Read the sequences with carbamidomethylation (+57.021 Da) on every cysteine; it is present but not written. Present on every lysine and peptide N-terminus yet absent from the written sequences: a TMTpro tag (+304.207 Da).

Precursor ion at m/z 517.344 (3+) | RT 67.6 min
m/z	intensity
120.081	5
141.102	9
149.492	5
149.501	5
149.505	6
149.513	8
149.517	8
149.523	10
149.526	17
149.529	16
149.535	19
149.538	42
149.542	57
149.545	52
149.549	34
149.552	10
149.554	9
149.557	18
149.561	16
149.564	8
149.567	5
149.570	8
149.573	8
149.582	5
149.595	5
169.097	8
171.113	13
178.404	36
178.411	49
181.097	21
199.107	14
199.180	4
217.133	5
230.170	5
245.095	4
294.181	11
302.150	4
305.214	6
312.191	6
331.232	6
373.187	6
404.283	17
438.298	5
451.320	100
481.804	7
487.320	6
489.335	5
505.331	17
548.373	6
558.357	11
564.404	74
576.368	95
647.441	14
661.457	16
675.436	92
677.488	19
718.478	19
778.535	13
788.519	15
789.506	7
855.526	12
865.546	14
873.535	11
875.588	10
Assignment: VTAVPTLLK
P(correct): 99%
Intensity explained: 49% | Backbone bonds with an ion: 8 of 8 | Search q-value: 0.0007 | Protein's organism: Homo sapiens | Neutral mass: 1549.010 Da | Residues the ladder does not order: none
Matched peaks: 171.113 is AV internal, 181.097 is PT-H2O internal, 199.107 is PT internal, 294.181 is PTL-H2O internal, 305.214 is intact tag, 312.191 is PTL internal, 404.283 is b1, 438.298 is y5(2+), 451.320 is y1, 487.320 is b2-H2O, 505.331 is b2, 548.373 is a3, 558.357 is b3-H2O, 564.404 is y2, 576.368 is b3, 647.441 is a4, 675.436 is b4, 677.488 is y3, 778.535 is y4, 855.526 is b6-H2O, 873.535 is b6, 875.588 is y5

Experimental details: The material is from Homo sapiens. Sample conditions: strain: HCT116; material: cell lysate; extract: soluble fraction after 48-58 °C heat gradient; multiplexed treatments: water control, O-acetyl-ADP-ribose, ADP-ribose, nicotinamide, NAD, AMP (1 mM each). Proteolytic enzyme: trypsin. Instrument and fragmentation method: Orbitrap Fusion Lumos, HCD.